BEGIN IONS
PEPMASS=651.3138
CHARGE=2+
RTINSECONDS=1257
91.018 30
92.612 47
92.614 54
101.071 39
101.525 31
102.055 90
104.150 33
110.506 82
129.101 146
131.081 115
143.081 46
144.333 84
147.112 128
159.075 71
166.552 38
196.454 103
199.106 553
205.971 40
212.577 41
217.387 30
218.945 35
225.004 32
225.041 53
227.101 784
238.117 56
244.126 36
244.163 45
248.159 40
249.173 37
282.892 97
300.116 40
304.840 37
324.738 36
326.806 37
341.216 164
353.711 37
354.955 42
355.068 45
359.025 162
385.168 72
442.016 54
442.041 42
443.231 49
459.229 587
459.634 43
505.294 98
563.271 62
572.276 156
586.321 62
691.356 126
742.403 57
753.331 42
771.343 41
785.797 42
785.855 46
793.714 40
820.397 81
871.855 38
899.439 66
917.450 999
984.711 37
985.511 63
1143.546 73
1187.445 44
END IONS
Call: ASPEPEGEGTVTK
Chance of being right: 0.99
Mods: none
Elemental formula: C54H88N14O23
Theoretical neutral mass: 1300.6147 Da
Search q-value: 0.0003
Neutral mass: 1300.613 Da
Stretches of unproven order: A1-S2, P3-E4, G7-E8, G9-V11
Peak labels:
y1 147.112
y2 248.159
y5 505.294
y7 691.356
y8 820.397
y9 917.450
y9++ 459.229
y11 1143.546
y11++ 572.276
b2 159.075
b4 385.168
y1-H2O 129.101
y9-H2O 899.439
y11-H2O++ 563.271
b3-H2O 238.117
a2 131.081
internal PE-CO 199.106
internal PE 227.101
E immonium 102.055

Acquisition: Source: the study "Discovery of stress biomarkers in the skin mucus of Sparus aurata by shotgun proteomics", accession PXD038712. Species: Sparus aurata. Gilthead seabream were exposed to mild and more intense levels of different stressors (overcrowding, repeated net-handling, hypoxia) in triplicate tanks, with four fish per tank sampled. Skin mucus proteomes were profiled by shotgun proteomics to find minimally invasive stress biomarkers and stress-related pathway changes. The sample: material: skin mucus; treatment: hypoxia. Proteins were digested with trypsin. Spectra from Q Exactive.